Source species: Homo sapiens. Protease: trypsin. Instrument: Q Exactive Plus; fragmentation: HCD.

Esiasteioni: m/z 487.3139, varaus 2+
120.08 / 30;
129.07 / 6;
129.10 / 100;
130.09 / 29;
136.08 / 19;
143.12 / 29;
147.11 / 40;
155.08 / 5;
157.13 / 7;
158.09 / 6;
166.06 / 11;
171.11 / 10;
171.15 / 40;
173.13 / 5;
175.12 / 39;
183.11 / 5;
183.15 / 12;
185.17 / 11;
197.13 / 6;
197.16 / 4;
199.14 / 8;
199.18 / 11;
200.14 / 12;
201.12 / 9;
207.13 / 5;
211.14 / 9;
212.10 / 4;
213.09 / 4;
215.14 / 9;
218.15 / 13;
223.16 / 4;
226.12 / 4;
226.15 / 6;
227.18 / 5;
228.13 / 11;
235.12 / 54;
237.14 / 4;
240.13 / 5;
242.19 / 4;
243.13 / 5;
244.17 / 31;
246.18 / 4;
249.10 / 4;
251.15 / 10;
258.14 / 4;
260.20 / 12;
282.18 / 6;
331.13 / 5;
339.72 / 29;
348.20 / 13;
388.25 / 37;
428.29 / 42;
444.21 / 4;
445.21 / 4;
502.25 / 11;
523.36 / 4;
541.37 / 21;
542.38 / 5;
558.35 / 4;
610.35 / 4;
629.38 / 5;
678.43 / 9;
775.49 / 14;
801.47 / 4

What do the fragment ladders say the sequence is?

Precursor neutral mass is 972.613 Da (m/z 487.3139, charge state 2+).

We read the y series from the C-terminus, starting from water plus a proton (19.018):
y1 147.11: +128.09 = K
y2 218.15: +71.04 = A
y4 428.29: +210.14 = possibly L/I + P (order not shown)
y5 541.37: +113.08 = L/I
y6 678.43: +137.06 = H
y7 775.49: +97.06 = P
From: last y ion; to: whole peptide (MH+); difference: 198.13 = a gap consistent with V + V

So far the sequence reads (198.13 Da)PHL(210.14 Da)AK, with masses in place of the unread parts. Leu and Ile weigh the same, so both are written L.

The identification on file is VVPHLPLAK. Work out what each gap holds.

Gap 198.13 -> VV (198.137)
Gap 210.14 -> PL (210.137)
The whole peptide comes to 972.612 Da, against 972.613 measured.

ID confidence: 0.99
Peak identities: {"y1-18": 129.10, "y1-17": 130.09, "y1": 147.11, "a2": 171.15, "b2": 199.14, "y2-18": 200.14, "y2-17": 201.12, "y2": 218.15, "internal PLA": 282.18, "y6(2+)": 339.72, "internal PHL": 348.20, "y7(2+)": 388.25, "y4": 428.29, "y5": 541.37, "internal PHLPLA": 629.38, "y6": 678.43, "y7": 775.49}